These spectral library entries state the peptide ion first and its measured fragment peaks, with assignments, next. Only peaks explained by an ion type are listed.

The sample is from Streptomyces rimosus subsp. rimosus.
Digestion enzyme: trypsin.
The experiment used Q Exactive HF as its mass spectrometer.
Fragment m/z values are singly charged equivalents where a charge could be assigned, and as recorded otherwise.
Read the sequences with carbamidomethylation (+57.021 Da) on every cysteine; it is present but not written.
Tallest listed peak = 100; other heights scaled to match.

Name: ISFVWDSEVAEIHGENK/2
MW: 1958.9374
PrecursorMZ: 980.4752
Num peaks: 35
159.092 18 imm W
173.129 5 a(2)
183.113 7 b(2)-H2O
201.124 13 b(2)
219.150 16 int. FV-CO
235.107 14 int. SF
247.144 5 int. FV
261.156 9 y(2)
286.156 7 int. VW
302.113 5 int. WD
330.182 85 b(3)-H2O
334.176 14 int. SFV
348.192 33 b(3)
401.182 6 int. VWD
419.265 18 a(4)
447.265 5 b(4)
520.256 5 int. SFVW
566.270 7 y(5)-H2O
567.256 5 y(5)-NH3
584.280 56 y(5)
633.343 6 b(5)
697.363 24 y(6)
757.345 5 y(13) 2+
826.409 20 y(7)
897.445 42 y(8)
996.514 27 y(9)
1125.557 15 y(10)
1212.591 49 y(11)
1309.611 5 y(12)-H2O
1310.595 5 y(12)-NH3
1327.616 65 y(12)
1496.680 18 y(13)-NH3
1513.695 100 y(13)
1612.768 7 y(14)
1759.836 6 y(15)
Confidence: almost certain

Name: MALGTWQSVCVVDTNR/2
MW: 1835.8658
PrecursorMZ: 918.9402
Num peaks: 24
159.091 23 imm W
171.112 11 int. LG
175.090 12 a(2)
175.120 35 y(1)
185.128 9 int. AL
203.085 31 b(2)
216.097 7 int. QS
242.149 7 int. ALG
272.161 7 int. LGT
289.162 7 y(2)
390.210 46 y(3)
456.229 8 b(5)-H2O
505.238 29 y(4)
604.306 23 y(5)
642.307 7 b(6)-H2O
703.375 13 y(6)
863.405 67 y(7)
962.479 30 y(8)
1049.508 100 y(9)
1160.537 16 y(10)-NH3
1177.566 68 y(10)
1363.648 66 y(11)
1464.694 13 y(12)
1521.710 32 y(13)
Confidence: almost certain

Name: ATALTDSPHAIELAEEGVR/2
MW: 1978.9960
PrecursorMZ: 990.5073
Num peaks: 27
155.082 6 b(2)-H2O
175.119 28 y(1)
215.140 4 int. LT
226.119 27 b(3)-H2O
244.130 13 b(3)
331.210 8 y(3)
460.254 6 y(4)
573.296 11 b(6)
589.297 7 y(5)
660.329 15 b(7)
773.421 16 y(7)
894.444 11 b(9)
902.464 26 y(8)
937.480 10 a(10)
965.473 15 b(10)
981.506 20 precursor-H2O 2+
1015.548 32 y(9)
1078.561 7 b(11)
1086.585 29 y(10)
1207.613 6 b(12)
1223.635 10 y(11)
1320.695 100 b(13)
1407.726 29 y(13)
1522.745 25 y(14)
1623.807 55 y(15)
1736.908 10 y(16)
1807.934 14 y(17)
Confidence: almost certain

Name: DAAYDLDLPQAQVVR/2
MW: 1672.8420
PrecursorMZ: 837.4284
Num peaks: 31
136.076 19 imm Y
159.076 7 a(2)
175.120 10 y(1)
187.072 27 b(2)
201.124 4 int. DL-CO
226.119 3 int. PQ
229.119 4 int. DL
258.109 29 b(3)
274.188 4 y(2)
279.099 7 int. YD
326.172 3 int. DLP
339.203 4 int. LPQ
344.147 6 int. DLD
350.136 10 int. AYD
373.258 4 y(3)
393.178 2 a(4)
399.235 2 y(7) 2+
421.174 4 b(4)
425.217 2 int. PQAQ
457.229 2 int. DLDL
501.316 3 y(4)
507.209 8 int. YDLD
536.200 5 b(5)
572.354 4 y(5)
780.441 4 y(7)-NH3
797.466 100 y(7)
910.550 32 y(8)
1025.578 36 y(9)
1138.662 20 y(10)
1253.688 29 y(11)
1416.750 7 y(12)
Confidence: almost certain

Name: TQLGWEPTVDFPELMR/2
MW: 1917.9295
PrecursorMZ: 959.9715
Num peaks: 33
159.092 8 imm W
175.120 5 y(1)
212.104 2 b(2)-H2O
230.114 30 b(2)
244.109 6 int. GW
316.129 2 int. WE
343.199 5 b(3)
357.193 4 int. LGW
373.152 3 int. GWE
382.210 2 b(4)-H2O
383.191 2 b(4)-NH3
400.219 5 b(4)
413.205 2 int. PTVD
419.244 3 y(3)
486.237 5 int. LGWE
558.305 4 a(5)
568.287 2 b(5)-H2O
586.298 4 b(5)
628.316 2 y(5)-NH3
645.337 10 y(5)
697.326 4 b(6)-H2O
715.341 6 b(6)
792.410 34 y(6)
907.435 9 y(7)
1107.551 4 y(9)
1186.595 2 y(10)-H2O
1187.587 2 y(10)-NH3
1204.606 100 y(10)
1315.636 6 y(11)-H2O
1333.653 26 y(11)
1519.730 9 y(12)
1576.750 21 y(13)
1689.836 10 y(14)
Confidence: almost certain